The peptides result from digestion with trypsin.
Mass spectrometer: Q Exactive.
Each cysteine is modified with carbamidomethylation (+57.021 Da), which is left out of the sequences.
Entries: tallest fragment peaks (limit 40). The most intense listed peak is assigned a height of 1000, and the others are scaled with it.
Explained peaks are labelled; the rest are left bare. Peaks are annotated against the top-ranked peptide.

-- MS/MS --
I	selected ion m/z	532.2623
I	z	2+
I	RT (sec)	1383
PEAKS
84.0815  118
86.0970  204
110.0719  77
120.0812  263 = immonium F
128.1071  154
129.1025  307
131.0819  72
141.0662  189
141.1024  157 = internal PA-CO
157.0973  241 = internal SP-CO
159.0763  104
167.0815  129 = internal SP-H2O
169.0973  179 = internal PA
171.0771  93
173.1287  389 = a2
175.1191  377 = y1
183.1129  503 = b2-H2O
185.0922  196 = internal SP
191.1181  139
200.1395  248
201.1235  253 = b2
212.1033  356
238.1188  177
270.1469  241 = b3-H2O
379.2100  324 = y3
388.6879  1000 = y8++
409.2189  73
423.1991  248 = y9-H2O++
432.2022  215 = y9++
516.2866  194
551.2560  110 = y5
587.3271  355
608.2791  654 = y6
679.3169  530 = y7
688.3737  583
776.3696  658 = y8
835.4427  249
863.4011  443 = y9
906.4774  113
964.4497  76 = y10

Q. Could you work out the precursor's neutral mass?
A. 1062.510 Da, the result of (m/z minus 1.00728) times 2.

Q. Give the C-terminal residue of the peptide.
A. R, that is, arginine.

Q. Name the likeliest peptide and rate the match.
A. VTSPAGGDGFR
How sure: very strong
Lower-ranked matches: -
Looks chimeric with: GTAFTANQVR/2 at m/z 532.78, with b2 159.08, y4 516.29, y5 587.33, y6 688.37, y7 835.44, y8 906.48